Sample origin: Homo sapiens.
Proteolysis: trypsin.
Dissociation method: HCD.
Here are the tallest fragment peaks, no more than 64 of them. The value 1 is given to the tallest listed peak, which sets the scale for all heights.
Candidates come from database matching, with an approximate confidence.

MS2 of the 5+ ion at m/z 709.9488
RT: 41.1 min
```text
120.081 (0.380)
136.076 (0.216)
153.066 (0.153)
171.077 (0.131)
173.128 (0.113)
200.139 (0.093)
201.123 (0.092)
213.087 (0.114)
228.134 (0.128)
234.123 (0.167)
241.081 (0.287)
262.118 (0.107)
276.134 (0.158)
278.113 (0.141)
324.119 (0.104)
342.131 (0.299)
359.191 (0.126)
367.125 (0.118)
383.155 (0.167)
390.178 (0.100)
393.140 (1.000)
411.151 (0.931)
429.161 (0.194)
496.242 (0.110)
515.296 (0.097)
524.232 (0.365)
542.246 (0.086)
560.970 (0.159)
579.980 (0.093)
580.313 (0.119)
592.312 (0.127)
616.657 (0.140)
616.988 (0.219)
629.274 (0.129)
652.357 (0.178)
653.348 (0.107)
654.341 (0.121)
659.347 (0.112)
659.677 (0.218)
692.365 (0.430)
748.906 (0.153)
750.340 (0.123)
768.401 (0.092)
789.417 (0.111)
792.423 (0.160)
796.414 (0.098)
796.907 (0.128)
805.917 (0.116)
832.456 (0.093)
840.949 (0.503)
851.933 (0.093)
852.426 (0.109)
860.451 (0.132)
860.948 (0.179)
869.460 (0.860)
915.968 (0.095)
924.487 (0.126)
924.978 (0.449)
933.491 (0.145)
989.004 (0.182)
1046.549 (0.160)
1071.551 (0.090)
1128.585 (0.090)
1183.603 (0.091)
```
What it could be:
* (-17.03)-QETSLSGSQYNINFQQGPSISLHSGLHHRPDK | confident, 99%
Modified residues: cyclisation to pyroglutamate on the N-terminus
Elemental formula: C153H233N47O51
Calculated monoisotopic mass: 3544.7084 Da
Bond coverage: 17 of 31
Neutral mass: 3544.708 Da
Annotation: immonium F at 120.08, immonium Y at 136.08, int(SL-CO) at 173.13, int(NI-CO) at 200.14, int(SL) at 201.12, a2 at 213.09, int(NI) at 228.13, int(NF-CO) at 234.12, b2 at 241.08, int(NF) at 262.12, int(FQ) at 276.13, int(YN) at 278.11, b3-H2O at 324.12, b3 at 342.13, y3 at 359.19, int(NFQ) at 390.18, b4-H2O at 411.15, b4 at 429.16, y4 at 515.30, b5-H2O at 524.23, b5 at 542.25, y15+++ at 560.97, y16+++ at 579.98, y16+++ M+1 at 580.31, y10++ at 592.31, b6 at 629.27, y5 at 652.36, y12++ at 692.37, y13++ at 748.91, y6 at 789.42, y14++ at 792.42, y15++ at 840.95, y16-H2O++ at 860.45, y16-NH3++ at 860.95, y16++ at 869.46, y17-H2O++ at 924.49, y17-NH3++ at 924.98, y17++ at 933.49, y18-NH3++ at 989.00, y9 at 1046.55, y10 at 1183.60